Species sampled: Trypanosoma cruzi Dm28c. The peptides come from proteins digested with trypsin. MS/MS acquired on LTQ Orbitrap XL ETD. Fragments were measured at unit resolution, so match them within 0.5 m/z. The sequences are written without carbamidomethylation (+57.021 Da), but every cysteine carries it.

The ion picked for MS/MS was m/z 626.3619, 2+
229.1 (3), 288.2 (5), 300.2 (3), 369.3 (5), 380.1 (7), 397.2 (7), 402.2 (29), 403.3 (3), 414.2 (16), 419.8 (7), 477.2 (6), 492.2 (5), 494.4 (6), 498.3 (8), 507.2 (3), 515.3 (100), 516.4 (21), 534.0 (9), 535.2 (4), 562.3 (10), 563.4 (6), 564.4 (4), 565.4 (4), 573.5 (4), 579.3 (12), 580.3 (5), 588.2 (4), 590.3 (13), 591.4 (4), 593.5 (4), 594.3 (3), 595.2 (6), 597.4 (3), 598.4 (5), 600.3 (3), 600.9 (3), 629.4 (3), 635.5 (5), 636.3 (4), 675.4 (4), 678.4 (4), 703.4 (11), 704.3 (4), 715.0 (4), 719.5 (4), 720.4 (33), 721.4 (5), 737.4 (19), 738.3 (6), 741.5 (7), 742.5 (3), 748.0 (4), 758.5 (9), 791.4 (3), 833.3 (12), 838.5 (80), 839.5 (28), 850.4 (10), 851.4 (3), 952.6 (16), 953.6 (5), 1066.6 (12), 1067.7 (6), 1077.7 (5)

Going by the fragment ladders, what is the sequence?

The precursor at m/z 626.3619, charge 2+, has a neutral mass of 1250.709 Da.

The y series is read from the C-terminus and starts from water plus a proton (19.018):
y2 288.2: +269.2 = a gap that may be L/I + R (this step gives no order)
y3 402.2: +114.0 = N
y4 515.3: +113.1 = L/I
y6 741.5: +226.2 = a gap that may be E + P, or L/I + L/I (this step gives no order)
y7 838.5: +97.0 = P
y8 952.6: +114.1 = N
y9 1066.6: +114.0 = N
From the end of the y ladder to the whole peptide (MH+): 185.1 = a gap that may be A + N, or G + K/Q (this step gives no order)

b series, reading in from the N-terminus, initial value a proton (1.007):
b(n) 300.2: +299.2 = a gap that may be L/I + W (this step gives no order)
b(n) 414.2: +114.0 = N
b(n) 737.4: +323.2 = a gap that may be C(+57.02) + Y, or H + W (this step gives no order)
b(n) 850.4: +113.0 = L/I
b(n) 1077.7: +227.3 = a gap that may be A + R, or K/Q + V, or L/I + N (this step gives no order)
Interval from the last b ion to the full peptide (MH+ less H2O): 156.0 = R

Across the two ladders, b 1077.7 to the complement of y 288.2: 113.2 = L/I

The steps fix [185.1 Da]NNP[226.2 Da]LNLR, where a mass stands for residues that they leave open. Mass does not tell L from I, so L stands for either.

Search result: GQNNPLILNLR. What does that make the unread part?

GQ weighs 185.080, for the gap of 185.1.
LI weighs 226.168, for the gap of 226.2.
Whole peptide: calculated 1250.710 Da, measured 1250.709.

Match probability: 99%
Explained peaks: {"y2": 288.2, "b3": 300.2, "b4-NH3": 397.2, "y3": 402.2, "y3 M+1": 403.3, "b4": 414.2, "y7(2+)": 419.8, "y4-NH3": 498.3, "y4": 515.3, "y4 M+1": 516.4, "y9(2+)": 534.0, "b7-H2O": 719.5, "b7-NH3": 720.4, "b7-NH3 M+1": 721.4, "b7": 737.4, "b7 M+1": 738.3, "y6": 741.5, "y6 M+1": 742.5, "y7": 838.5, "y7 M+1": 839.5, "b8": 850.4, "b8 M+1": 851.4, "y8": 952.6, "y8 M+1": 953.6, "y9": 1066.6, "y9 M+1": 1067.7, "b10": 1077.7}